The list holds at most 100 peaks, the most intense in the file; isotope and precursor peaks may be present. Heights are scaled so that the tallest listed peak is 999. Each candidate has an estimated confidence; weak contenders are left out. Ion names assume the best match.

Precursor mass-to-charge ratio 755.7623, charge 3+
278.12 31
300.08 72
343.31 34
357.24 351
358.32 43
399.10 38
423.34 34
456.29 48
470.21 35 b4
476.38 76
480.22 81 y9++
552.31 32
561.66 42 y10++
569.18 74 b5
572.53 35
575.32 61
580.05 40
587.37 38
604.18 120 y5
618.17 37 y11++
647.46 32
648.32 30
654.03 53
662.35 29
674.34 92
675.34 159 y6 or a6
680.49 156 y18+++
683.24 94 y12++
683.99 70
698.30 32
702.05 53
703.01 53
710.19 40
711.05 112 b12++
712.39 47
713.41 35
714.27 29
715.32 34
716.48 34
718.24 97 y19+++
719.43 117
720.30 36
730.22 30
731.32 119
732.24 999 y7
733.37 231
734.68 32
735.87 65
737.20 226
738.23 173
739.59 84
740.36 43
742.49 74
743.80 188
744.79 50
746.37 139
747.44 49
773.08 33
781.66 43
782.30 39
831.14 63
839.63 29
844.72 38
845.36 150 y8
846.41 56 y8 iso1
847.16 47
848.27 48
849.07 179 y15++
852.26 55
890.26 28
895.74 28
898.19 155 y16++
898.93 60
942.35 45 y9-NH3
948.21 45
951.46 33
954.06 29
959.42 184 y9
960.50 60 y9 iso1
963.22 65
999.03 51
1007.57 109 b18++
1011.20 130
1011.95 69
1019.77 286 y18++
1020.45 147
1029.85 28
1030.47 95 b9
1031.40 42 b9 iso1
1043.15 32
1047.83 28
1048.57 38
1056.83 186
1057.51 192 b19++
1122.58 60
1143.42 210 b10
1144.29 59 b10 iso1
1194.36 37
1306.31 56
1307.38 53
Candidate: IINEVK[Label:13C(6)]PTEIYNLGAQSHVK[Label:13C(6)]
Probability correct: 0.99
Lower-ranked matches: none
Modified residues: a heavy SILAC label on K6 and a heavy SILAC label on K20
Elemental formula: C89[13C]12H165N27O31
Theoretical neutral mass: 2264.2567 Da
Cleavages seen: 13 of 19
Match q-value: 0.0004
Source protein: GDP-mannose 4,6 dehydratase (Gmds, Q8K0C9)
Location: 96-115
Organism: Mus musculus
Measured neutral mass: 2264.265 Da

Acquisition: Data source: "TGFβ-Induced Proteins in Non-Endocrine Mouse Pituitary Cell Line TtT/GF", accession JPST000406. This one is from Mus musculus. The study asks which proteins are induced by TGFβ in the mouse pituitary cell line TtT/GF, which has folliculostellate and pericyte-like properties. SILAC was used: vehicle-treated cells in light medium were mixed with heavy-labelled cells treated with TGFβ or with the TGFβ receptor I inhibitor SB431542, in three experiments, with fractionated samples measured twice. Conditions of this sample: strain: TtT/GF; material: cultured cells; silac mix: vehicle (light) and SB431542 TGFβ receptor I inhibitor (heavy); fraction: fraction 15. Enzyme used for proteolysis: trypsin. The mass spectrometer used for acquisition was LTQ Orbitrap. The fragment scans are low resolution (about ±0.5 m/z).